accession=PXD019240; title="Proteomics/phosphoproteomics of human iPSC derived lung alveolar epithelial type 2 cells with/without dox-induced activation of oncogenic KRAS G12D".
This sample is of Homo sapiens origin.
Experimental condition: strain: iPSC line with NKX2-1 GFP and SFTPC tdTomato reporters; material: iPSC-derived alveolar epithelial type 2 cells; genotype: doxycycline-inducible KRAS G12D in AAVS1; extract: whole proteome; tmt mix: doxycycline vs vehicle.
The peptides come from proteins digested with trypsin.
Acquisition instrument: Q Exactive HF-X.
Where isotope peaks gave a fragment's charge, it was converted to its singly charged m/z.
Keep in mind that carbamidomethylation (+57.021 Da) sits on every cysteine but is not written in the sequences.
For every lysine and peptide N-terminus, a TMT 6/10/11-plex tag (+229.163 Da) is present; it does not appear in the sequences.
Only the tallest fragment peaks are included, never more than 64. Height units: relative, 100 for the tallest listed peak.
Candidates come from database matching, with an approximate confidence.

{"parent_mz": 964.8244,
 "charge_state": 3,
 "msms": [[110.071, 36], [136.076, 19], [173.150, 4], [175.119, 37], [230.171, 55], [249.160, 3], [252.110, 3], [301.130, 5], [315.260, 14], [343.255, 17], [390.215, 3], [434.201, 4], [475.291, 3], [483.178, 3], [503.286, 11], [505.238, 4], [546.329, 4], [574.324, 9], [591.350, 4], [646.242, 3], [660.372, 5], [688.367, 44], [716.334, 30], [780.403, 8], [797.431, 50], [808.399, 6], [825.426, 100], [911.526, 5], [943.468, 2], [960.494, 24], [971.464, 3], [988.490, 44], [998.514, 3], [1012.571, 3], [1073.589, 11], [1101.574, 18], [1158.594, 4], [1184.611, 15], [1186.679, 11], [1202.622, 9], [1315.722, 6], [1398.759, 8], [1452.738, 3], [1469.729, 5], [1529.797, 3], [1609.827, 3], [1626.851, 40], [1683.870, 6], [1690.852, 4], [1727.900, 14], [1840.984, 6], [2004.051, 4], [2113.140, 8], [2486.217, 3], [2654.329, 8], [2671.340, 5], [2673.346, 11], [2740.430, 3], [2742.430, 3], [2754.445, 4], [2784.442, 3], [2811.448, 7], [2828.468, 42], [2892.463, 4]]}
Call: ICANHYITPM[Oxidation]MELKPNAGSDR, 55%; or ICANHYITPMM[Oxidation]ELKPNAGSDR, 45%
Organism: Homo sapiens; Observed mass: 2891.451 Da
Fragment ions under the best match: y1 (175.119); y4 (434.201); y5 (505.238); y7 (716.334); y8 (1073.589); y9 (1186.679); y10 (1315.722); y13 (1690.852); b1 (343.255); b2 (503.286); b3 (574.324); b4 (688.367); b5 (825.426); b6 (988.490); b7 (1101.574); b8 (1202.622); y12-CH4SO (1529.797); y13-CH4SO (1626.851); y14-CH4SO (1727.900); y15-CH4SO (1840.984); y16-CH4SO (2004.051); y20-CH4SO (2486.217); b5-NH3 (808.399); b6-NH3 (971.464); b8-H2O (1184.611); b14-CH4SO (2113.140); a1 (315.260); a2 (475.291); a3 (546.329); a4 (660.372); a5 (797.431); a6 (960.494); parent (2892.463); int(NH) (252.110); int(HY) (301.130); int(CANH) (483.178); imm(H) (110.071); imm(Y) (136.076); whole tag (230.171)